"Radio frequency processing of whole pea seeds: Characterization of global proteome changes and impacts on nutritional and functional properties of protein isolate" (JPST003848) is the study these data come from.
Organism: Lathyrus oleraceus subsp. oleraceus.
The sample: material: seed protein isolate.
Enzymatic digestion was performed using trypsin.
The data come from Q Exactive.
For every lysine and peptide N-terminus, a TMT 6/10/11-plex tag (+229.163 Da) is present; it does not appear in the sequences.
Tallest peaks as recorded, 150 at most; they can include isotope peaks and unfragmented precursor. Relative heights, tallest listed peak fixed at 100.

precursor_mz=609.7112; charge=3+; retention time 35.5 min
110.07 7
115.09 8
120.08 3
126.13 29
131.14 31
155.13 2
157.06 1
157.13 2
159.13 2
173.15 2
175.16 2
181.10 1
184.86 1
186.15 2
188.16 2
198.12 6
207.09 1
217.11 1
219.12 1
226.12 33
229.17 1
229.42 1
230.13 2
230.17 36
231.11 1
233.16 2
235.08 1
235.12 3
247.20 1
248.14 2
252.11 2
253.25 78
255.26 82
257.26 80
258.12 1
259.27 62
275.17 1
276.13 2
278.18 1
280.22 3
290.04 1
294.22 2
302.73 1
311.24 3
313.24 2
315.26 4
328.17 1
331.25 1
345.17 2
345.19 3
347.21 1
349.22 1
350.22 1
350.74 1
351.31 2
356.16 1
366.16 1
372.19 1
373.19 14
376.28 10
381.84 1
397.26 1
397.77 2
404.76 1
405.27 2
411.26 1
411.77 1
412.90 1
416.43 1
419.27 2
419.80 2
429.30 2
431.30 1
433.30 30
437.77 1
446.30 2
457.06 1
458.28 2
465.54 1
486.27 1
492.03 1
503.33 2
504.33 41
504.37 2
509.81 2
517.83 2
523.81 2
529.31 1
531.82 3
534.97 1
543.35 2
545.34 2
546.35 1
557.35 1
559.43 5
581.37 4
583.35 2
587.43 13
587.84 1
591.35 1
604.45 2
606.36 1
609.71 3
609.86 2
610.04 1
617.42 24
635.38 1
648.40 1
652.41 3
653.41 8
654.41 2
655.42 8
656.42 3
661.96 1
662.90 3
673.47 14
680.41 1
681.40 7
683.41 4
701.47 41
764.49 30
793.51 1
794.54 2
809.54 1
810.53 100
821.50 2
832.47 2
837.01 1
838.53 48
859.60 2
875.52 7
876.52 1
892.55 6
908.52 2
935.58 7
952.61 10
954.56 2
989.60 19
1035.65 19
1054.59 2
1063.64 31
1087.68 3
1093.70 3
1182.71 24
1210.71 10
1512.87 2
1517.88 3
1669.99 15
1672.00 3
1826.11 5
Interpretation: KNHPQFLAGK
Probability correct: 0.99
Also possible: none
Formula: C76[13C]12H142N19[15N]3O19
Intensity explained: 55%
Source protein: Cupin type-1 domain-containing protein (KIW84_024656, A0A9D5BCZ9)
Species: Pisum sativum
Order not shown by the fragments: none
Ions assigned:
110.07,H immonium
120.08,F immonium
126.13,tag reporter
131.14,tag reporter
198.12,int. PQ-CO
226.12,int. PQ
230.17,intact tag
235.12,int. HP
248.14,int. QF-CO
252.11,int. NH
276.13,int. QF
294.22,b1 2+
373.19,int. PQF
376.28,y1
411.26,b3-NH3 2+
433.30,y2
486.27,int. PQFL
504.33,y3
523.81,b5-NH3 2+
559.43,a1
587.43,b1
609.71,prec 3+
610.04,prec 3+ isotope
617.42,y4
673.47,a2
701.47,b2
764.49,y5
810.53,a3
821.50,b3-NH3
838.53,b3
875.52,y6-NH3
876.52,y6-NH3 isotope
892.55,y6
935.58,b4
989.60,y7
1035.65,a5
1063.64,b5
1182.71,a6
1210.71,b6